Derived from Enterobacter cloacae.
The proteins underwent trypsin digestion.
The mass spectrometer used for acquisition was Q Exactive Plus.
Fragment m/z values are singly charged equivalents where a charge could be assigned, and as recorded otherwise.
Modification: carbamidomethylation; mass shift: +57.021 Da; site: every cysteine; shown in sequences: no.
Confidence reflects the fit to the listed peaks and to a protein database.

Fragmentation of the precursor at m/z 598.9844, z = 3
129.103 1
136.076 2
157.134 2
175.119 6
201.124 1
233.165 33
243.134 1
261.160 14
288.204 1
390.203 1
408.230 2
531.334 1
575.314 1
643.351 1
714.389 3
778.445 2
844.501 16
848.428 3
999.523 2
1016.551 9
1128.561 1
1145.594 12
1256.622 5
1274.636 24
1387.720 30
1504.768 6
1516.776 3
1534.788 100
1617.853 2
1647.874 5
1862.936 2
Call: FIFLEEGDIAEVTRR [confident]
Modified residues: none
Calculated monoisotopic mass: 1793.9312 Da
Bonds covered: 9 of 14
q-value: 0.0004
Stretches of unproven order: G7-D8, I9-E11, V12-R14
Annotated peaks: y1 (175.119), internal-VT (201.124), a2 (233.165), internal-LE (243.134), b2 (261.160), internal-FLE (390.203), b3 (408.230), y4 (531.334), y5-NH3 (643.351), y6-NH3 (714.389), y7 (844.501), y9-NH3 (999.523), y9 (1016.551), y10-NH3 (1128.561), y10 (1145.594), y11-H2O (1256.622), y11 (1274.636), y12 (1387.720), y13-H2O (1516.776), y13 (1534.788), y14 (1647.874)